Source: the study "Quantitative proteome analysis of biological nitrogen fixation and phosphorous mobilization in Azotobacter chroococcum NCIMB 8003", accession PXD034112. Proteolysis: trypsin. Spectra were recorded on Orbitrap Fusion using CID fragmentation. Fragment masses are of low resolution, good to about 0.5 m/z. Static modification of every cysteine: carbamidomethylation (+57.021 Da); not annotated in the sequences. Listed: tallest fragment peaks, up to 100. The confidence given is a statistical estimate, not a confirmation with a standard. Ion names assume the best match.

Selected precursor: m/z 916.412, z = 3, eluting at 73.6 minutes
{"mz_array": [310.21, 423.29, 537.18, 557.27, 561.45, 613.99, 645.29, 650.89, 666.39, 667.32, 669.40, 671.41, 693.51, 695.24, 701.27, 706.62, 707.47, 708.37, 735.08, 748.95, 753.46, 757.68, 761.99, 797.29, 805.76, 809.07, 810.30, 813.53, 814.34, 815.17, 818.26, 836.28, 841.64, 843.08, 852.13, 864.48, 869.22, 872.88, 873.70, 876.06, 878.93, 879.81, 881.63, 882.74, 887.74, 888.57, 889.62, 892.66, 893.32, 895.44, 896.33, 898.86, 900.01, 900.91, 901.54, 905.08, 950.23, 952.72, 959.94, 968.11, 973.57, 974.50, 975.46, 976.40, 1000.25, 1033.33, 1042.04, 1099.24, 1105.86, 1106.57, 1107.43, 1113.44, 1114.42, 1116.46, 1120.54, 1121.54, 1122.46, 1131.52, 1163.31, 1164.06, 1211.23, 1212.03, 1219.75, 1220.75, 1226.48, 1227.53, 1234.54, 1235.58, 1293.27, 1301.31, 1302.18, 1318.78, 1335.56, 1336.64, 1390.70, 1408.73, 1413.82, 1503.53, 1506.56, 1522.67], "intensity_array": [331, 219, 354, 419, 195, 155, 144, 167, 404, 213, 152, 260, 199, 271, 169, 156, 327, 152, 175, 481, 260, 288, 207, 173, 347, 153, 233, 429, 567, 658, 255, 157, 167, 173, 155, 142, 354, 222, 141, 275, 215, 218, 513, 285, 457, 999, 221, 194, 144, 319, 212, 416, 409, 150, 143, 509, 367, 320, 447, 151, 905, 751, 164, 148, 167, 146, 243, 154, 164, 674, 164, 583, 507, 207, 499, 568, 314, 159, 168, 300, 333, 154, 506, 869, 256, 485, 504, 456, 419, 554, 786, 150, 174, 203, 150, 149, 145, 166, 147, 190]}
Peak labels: 310.21 [y2] | 423.29 [y3] | 537.18 [y4] | 557.27 [b10^2+] | 613.99 [b11^2+] | 666.39 [y5] | 667.32 [y5 isotope] | 671.41 [b12^2+] | 757.68 [b14^2+] | 809.07 [y13-H2O^2+] | 813.53 [y6] | 814.34 [b15^2+] | 878.93 [b16-H2O^2+] | 887.74 [b16^2+] | 893.32 [b8] | 968.11 [b17^2+] | 973.57 [y7] | 1105.86 [b19^2+] | 1113.44 [b10] | 1114.42 [b10 isotope] | 1120.54 [y8] | 1163.31 [b20^2+] | 1219.75 [b21^2+] | 1226.48 [b11] | 1234.54 [y9] | 1235.58 [y9 isotope] | 1301.31 [b22^2+] | 1335.56 [y10]
Proposed sequence: RFDCGGAEGYIDATNFCFENLYK, 99%
Mods: only the fixed ones; Monoisotopic mass: 2746.1792 Da; Intensity explained: 33%; Bonds covered: 14 of 22; Measured neutral mass: 2746.214 Da; Stretches of unproven order: R1-E8, G9-Y10